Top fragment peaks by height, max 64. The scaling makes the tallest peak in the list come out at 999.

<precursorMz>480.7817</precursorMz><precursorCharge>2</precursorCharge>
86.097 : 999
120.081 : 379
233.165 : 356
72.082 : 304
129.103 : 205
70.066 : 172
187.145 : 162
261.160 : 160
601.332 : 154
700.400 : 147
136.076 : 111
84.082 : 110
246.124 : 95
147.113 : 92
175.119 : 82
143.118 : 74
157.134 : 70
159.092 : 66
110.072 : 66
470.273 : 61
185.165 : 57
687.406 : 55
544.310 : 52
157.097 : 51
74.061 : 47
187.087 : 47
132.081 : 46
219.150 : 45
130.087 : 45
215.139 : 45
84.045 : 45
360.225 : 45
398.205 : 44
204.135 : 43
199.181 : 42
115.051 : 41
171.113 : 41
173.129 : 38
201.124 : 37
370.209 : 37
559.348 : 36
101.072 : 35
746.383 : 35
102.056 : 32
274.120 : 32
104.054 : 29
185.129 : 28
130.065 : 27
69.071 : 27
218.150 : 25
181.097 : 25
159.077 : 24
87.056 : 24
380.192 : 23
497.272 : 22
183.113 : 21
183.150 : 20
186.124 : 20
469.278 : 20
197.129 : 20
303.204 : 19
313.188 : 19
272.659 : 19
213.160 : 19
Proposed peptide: IFVGPSGVGK, 0.99
Modifications: none
Molecular formula: C45H73N11O12
Calculated monoisotopic mass: 959.5440 Da
Mass error: +5.0 ppm
Intensity explained: 64%
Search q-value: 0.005
Termini: one end was not made by the enzyme
Order not shown by the fragments: I1-F2, P5-S6
Peak annotations: Imm-P = 70.066; Imm-V = 72.082; Imm-K-NH3 = 84.082; Imm-L/I = 86.097; Imm-F = 120.081; y1-H2O = 129.103; y1-NH3 = 130.087; y1 = 147.113; internal-VG = 157.097; y2-H2O = 186.124; y2 = 204.135; a2 = 233.165; b2 = 261.160; y6 2+ = 272.659; y3 = 303.204; b3 = 360.225; internal-PSGVG = 398.205; y6 = 544.310; b6 = 601.332; y8 = 700.400

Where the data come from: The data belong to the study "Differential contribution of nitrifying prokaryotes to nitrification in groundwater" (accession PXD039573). Sample details: material: groundwater filter biomass (0.2 µm); setting: karstic carbonate rock aquifer groundwater; extract: phenol-chloroform protein extract, in-gel tryptic digest. Digestion enzyme: trypsin. Setup: Q Exactive HF, HCD.